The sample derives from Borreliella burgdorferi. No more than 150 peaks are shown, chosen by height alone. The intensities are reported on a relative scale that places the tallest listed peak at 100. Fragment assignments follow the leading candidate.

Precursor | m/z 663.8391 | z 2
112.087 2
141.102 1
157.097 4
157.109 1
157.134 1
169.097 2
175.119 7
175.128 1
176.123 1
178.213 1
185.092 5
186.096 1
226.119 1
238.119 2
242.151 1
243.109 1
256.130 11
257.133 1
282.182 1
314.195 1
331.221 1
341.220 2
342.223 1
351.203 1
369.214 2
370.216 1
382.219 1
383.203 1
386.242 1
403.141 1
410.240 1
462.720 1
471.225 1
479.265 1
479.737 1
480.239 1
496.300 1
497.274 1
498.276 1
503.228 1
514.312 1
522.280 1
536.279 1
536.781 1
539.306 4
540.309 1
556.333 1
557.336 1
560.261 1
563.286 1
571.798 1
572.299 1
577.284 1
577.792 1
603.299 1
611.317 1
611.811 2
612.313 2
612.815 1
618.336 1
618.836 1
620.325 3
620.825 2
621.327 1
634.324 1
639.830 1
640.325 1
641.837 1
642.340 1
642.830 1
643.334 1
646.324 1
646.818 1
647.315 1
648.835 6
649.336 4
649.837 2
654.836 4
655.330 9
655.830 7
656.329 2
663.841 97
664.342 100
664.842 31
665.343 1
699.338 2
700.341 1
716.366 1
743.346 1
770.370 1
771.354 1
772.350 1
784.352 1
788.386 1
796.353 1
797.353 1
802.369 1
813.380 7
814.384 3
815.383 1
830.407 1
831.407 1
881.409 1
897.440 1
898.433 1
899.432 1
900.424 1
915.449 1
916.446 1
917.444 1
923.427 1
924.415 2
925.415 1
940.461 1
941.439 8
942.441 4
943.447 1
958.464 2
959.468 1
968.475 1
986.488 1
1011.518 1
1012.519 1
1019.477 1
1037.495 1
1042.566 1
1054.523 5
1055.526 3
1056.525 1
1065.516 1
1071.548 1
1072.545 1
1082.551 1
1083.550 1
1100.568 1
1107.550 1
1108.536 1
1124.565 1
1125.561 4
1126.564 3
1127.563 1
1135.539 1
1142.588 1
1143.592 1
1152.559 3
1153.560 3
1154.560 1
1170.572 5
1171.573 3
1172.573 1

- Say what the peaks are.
  175.119 [y1], 331.221 [y2], 556.333 [y4], 716.366 [y5], 830.407 [y6], 958.464 [y7], 479.737 [y7^2], 1071.548 [y8], 536.279 [y8^2], 1142.588 [y9], 571.798 [y9^2], 620.325 [y10^2], 185.092 [b2], 256.130 [b3], 369.214 [b4], 497.274 [b5], 611.317 [b6], 771.354 [b7], 1152.559 [b10], 157.109 [y1-H2O], 314.195 [y2-NH3], 539.306 [y4-NH3], 699.338 [y5-NH3], 813.380 [y6-NH3], 941.439 [y7-NH3], 471.225 [y7-NH3^2], 1054.523 [y8-NH3], 1125.561 [y9-NH3], 563.286 [y9-NH3^2], 611.811 [y10-NH3^2], 238.119 [b3-H2O], 351.203 [b4-H2O], 479.265 [b5-H2O], 1135.539 [b10-NH3], 157.097 [a2], 341.220 [a4], 743.346 [a7], 1124.565 [a10], 654.836 [precursor-H2O^2], 655.330 [precursor-NH3^2], 663.841 [precursor^2], 141.102 [int PA-CO], 169.097 [int PA], 226.119 [int PQ], 242.151 [int LQ], 243.109 [int QN], 282.182 [int PAL], 382.219 [int PQR], 403.141 [int QNC(cam)], 410.240 [int PALQ], 112.087 [imm. R-NH3], 176.123 [y1 isotope], 186.096 [b2 isotope], 257.133 [b3 isotope], 342.223 [a4 isotope], 370.216 [b4 isotope], 480.239 [y7^2 isotope], 498.276 [b5 isotope], 536.781 [y8^2 isotope], 540.309 [y4-NH3 isotope], 557.336 [y4 isotope], 572.299 [y9^2 isotope], 612.313 [y10-NH3^2 isotope], 612.815 [y10-NH3^2 2nd isotope], 620.825 [y10^2 isotope], 621.327 [y10^2 2nd isotope], 655.830 [precursor-NH3^2 isotope], 656.329 [precursor-NH3^2 2nd isotope], 664.342 [precursor^2 isotope], 664.842 [precursor^2 2nd isotope], 665.343 [precursor^2 3rd isotope], 700.341 [y5-NH3 isotope], 772.350 [b7 isotope], 814.384 [y6-NH3 isotope], 815.383 [y6-NH3 2nd isotope], 831.407 [y6 isotope], 942.441 [y7-NH3 isotope], 943.447 [y7-NH3 2nd isotope], 959.468 [y7 isotope], 1055.526 [y8-NH3 isotope], 1056.525 [y8-NH3 2nd isotope], 1072.545 [y8 isotope], 1126.564 [y9-NH3 isotope], 1127.563 [y9-NH3 2nd isotope], 1143.592 [y9 isotope], 1153.560 [b10 isotope], 1154.560 [b10 2nd isotope]

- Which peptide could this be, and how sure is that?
  SPALQNC(cam)PQRR (prob. 99%)